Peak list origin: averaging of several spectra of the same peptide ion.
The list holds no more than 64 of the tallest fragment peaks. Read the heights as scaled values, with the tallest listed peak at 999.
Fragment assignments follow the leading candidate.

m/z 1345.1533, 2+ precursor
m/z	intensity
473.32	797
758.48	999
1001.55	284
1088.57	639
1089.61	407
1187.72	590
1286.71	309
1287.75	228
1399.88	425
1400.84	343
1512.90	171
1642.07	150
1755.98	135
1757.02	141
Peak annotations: y4 = 473.32, y7 = 758.48, y10 = 1001.55, y11 = 1088.57, y11 13C = 1089.61, y12 = 1187.72, y13 = 1286.71, y13 13C = 1287.75, y14 = 1399.88, y14 13C = 1400.84, y15 = 1512.90, y18 = 1755.98, y18 13C = 1757.02
Candidate: NM[+15.9949]ITGAAQMDGAILVVSGADGPMPQTK (prob. 50%); or NMITGAAQM[+15.9949]DGAILVVSGADGPMPQTK (prob. 35%)
Positional isomers that this scan does not fully resolve.

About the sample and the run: In terms of species, the sample is from Zea mays. Fragmentation technique: HCD. Fragment masses are of low resolution, good to about 0.5 m/z.